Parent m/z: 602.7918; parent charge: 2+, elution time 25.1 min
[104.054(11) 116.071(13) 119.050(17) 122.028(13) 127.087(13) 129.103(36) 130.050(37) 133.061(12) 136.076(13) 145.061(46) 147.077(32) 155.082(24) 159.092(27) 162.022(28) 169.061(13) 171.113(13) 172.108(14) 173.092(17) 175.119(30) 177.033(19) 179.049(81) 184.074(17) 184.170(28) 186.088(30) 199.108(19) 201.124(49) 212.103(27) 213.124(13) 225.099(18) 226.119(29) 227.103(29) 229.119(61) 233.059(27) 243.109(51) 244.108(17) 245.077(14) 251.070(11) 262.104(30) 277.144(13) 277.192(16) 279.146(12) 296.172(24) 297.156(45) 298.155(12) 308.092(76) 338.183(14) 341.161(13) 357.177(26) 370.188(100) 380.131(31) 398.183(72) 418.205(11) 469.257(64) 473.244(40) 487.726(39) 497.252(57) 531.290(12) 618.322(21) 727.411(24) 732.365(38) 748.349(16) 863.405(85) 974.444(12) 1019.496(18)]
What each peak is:
175.119,y1
418.205,y3
531.290,y4
618.322,y5
732.365,y6
863.405,y7
1019.496,y9
186.088,b2
243.109,b3
169.061,b2-17
225.099,b3-18
104.054,Imm-M
Top candidate: ANGVMNSLQDR
Confidence: very strong, 99%
Alternatives: -
PTMs: none
Formula: C47H81N17O18S
Error: +2.0 ppm
Matched intensity: 18%
Cleavages seen: 8 of 10
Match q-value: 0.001
Protein: ADP-ribosylation factor GTPase-activating protein 2 (Arfgap2, Q99K28)
Position in protein: 506-516
Protein's organism: Mus musculus
Precursor neutral mass: 1203.569 Da
Order not fixed by the main ion series: A1-N2, Q9-D10

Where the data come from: The material is from Mus musculus. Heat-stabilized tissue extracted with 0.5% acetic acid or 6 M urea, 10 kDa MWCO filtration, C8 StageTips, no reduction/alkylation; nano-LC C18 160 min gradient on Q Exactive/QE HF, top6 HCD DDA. Sample details: material: liver; strain: C57BL/KS; genotype: Lepr db/+; health: lean control; time: age 15 weeks. Keep in mind that nobody digested this sample with a protease before measuring it. These are HCD spectra.